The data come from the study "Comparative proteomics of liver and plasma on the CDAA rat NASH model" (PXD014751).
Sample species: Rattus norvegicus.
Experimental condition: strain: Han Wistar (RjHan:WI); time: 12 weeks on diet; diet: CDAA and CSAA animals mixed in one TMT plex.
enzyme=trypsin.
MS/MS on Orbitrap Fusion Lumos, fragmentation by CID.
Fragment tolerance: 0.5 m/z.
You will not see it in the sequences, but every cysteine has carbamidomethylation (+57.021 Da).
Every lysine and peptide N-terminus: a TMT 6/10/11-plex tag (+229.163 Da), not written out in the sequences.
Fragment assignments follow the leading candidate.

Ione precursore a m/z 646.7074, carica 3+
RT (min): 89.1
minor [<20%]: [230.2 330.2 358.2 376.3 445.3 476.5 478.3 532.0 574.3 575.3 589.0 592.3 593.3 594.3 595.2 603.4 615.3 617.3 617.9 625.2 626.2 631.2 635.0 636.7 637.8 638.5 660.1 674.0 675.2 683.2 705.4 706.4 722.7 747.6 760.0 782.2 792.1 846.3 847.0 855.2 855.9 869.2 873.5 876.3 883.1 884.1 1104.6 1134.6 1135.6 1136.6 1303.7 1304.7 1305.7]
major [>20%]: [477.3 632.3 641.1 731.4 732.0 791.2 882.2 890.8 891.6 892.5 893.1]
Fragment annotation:
| m/z | ion |
|---|---|
| 376.3 | y1 +K |
| 477.3 | y2 +T |
| 592.3 | y3 +D |
| 705.4 | y4 +L |
| 532.0 | y5^2 +K |
| 589.0 | y6^2 +N |
| 632.3 | y7^2 +S |
| 683.2 | y8^2 +T |
| 747.6 | y9^2 +E |
| 791.2 | y10^2 +S |
| 445.3 | b2 +QS |
| 876.3 | b6 |
| 617.3 | b7^2 +K |
| 731.4 | b9^2 +LD |
| 330.2 | a1 |
| 674.0 | b8^2 or y8-18^2 |
| 641.1 | parent-18^3 |
| 478.3 | y2 M+1 |
| 593.3 | y3 M+1 |
| 706.4 | y4 M+1 |
Sequence: QSETSNKLDTK (prob. 99%)
Modified residues: only the fixed ones
Precursor mass error: -1.8 ppm
Protein match: Solute carrier family 35 member D1 (Slc35d1, A0A8I5ZPC4)
Location: 340-350